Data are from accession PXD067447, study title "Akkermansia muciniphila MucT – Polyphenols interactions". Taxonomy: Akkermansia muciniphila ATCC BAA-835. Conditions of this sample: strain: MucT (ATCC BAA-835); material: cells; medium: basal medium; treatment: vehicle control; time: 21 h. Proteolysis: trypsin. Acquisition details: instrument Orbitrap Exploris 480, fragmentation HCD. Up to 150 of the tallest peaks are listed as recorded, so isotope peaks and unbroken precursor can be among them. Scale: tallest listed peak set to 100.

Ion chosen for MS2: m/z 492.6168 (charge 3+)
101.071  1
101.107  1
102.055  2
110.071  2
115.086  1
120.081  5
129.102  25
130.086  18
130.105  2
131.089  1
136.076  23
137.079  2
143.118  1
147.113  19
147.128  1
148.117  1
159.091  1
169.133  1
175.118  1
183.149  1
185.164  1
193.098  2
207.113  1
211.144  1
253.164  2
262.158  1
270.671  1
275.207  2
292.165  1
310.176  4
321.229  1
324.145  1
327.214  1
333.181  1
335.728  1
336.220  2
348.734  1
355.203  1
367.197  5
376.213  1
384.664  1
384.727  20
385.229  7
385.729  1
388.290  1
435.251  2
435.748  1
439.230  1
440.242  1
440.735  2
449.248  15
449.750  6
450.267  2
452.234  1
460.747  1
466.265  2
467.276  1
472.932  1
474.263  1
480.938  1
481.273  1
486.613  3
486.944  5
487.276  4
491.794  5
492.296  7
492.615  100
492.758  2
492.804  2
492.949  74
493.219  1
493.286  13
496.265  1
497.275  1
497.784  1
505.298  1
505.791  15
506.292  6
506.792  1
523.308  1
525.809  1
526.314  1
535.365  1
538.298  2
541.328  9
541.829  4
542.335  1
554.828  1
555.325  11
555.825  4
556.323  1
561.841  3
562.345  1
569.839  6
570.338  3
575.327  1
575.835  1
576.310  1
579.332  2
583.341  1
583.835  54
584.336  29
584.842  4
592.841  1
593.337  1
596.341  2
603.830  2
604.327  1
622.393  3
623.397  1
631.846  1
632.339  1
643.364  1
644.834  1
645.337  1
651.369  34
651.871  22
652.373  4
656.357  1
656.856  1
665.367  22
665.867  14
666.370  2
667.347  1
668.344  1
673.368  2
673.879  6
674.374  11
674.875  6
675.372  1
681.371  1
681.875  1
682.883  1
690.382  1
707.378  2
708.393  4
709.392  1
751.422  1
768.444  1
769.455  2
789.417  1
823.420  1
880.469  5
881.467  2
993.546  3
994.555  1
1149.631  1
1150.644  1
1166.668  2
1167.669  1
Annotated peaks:
492.615,precursor+++
492.949,precursor+++ iso1
583.835,b10++
584.336,b10++ iso1
129.102,y1-H2O
136.076,Imm-Y
665.367,b11++
384.727,b6++
147.113,y1
130.086,y1-NH3
505.791,b8++
449.248,b7++
665.867,b11++ iso1
493.286,precursor+++ iso2
555.325,b9++
385.229,b6++ iso1
506.292,b8++ iso1
449.750,b7++ iso1
486.944,precursor-NH3+++
880.469,b7-NH3
367.197,y3
555.825,b9++ iso1
310.176,y2
584.842,b10++ iso2
487.276,precursor-NH3+++ iso1
708.393,y6
993.546,b8-NH3
486.613,precursor-H2O+++
466.265,y4
1166.668,b10
666.370,b11++ iso2
603.830,y10++
440.735,b7-NH3++
538.298,y9-NH3++
673.368,y11-NH3++
102.055,Imm-E
130.105,y1-H2O iso1
881.467,b7-NH3 iso1
137.079,Imm-Y iso1
253.164,b2-NH3
1149.631,b10-NH3
751.422,b6-NH3
575.327,b10-NH3++
604.327,y10++ iso1
823.420,y7
523.308,b4-NH3
270.671,b4++
292.165,y2-H2O
376.213,b6-NH3++
994.555,b8-NH3 iso1
262.158,b4-NH3++
497.275,b8-NH3++
1150.644,b10-NH3 iso1
131.089,y1-NH3 iso1
101.107,Imm-K
506.792,b8++ iso2
556.323,b9++ iso2
768.444,b6
440.242,b7-H2O++
385.729,b6++ iso2
1167.669,b10 iso1
709.392,y6 iso1
148.117,y1 iso1
681.875,y11++
690.382,y6-H2O
656.357,b11-H2O++
656.856,b11-H2O++ iso1
327.214,b5++
Best candidate: LRNRLDELVGYK (very high)
Modifications: none
Molecular formula: C65H110N20O19
Intensity explained: 74%
Bonds covered: 10 of 11
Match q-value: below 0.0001
Protein's organism: Akkermansia muciniphila